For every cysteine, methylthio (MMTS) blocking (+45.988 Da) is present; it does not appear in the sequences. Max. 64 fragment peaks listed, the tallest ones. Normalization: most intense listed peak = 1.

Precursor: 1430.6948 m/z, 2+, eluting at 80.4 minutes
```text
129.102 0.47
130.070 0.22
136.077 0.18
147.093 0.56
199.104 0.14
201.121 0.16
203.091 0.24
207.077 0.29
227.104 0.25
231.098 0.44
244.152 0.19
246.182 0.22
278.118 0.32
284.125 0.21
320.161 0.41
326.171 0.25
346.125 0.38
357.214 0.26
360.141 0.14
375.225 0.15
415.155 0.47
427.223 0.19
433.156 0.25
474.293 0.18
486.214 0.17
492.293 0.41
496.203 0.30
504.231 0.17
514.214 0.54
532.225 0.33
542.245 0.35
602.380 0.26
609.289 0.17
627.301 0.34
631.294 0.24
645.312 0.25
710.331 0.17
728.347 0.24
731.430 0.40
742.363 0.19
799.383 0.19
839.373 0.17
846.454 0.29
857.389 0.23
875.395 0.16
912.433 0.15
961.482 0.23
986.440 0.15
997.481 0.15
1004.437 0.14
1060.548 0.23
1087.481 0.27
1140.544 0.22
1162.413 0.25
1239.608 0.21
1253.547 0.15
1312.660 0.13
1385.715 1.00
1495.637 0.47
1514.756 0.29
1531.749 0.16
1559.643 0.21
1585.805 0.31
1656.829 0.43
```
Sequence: TEDSVLTEETVAAEPEVVDDEKVEVK
Confidence in the match: confident
Other candidates: nothing close
Modified residues: none | Molecular formula: C121H198N28O51 | Calculated monoisotopic mass: 2859.3761 Da | Precursor error: -0.4 ppm | Explained intensity: 53% | Bond coverage: 19 of 25 | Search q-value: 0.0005 | Order not shown by the fragments: T1-E2, T7-E8, T10-V11, P15-V17, V25-K26
Identified fragments: 129.102 = y_1-H2O | 227.104 = int. EP | 231.098 = b_2 | 246.182 = y_2 | 326.171 = int. PEV | 346.125 = b_3 | 357.214 = y_3-H2O | 360.141 = int. TEE | 375.225 = y_3 | 433.156 = b_4 | 474.293 = y_4 | 504.231 = a_5 | 514.214 = b_5-H2O | 532.225 = b_5 | 602.380 = y_5 | 627.301 = b_6-H2O | 645.312 = b_6 | 728.347 = b_7-H2O | 731.430 = y_6 | 846.454 = y_7 | 857.389 = b_8-H2O | 875.395 = b_8 | 961.482 = y_8 | 986.440 = b_9-H2O | 1004.437 = b_9 | 1060.548 = y_9 | 1087.481 = b_10-H2O | 1385.715 = y_12 | 1514.756 = y_13 | 1585.805 = y_14 | 1656.829 = y_15

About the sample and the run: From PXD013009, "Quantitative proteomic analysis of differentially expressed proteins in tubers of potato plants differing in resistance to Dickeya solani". The sample material stems from Solanum tuberosum. Recorded for this sample: material: tuber tissue. Proteins were proteolysed with trypsin. Tandem mass spectra were obtained on Q Exactive.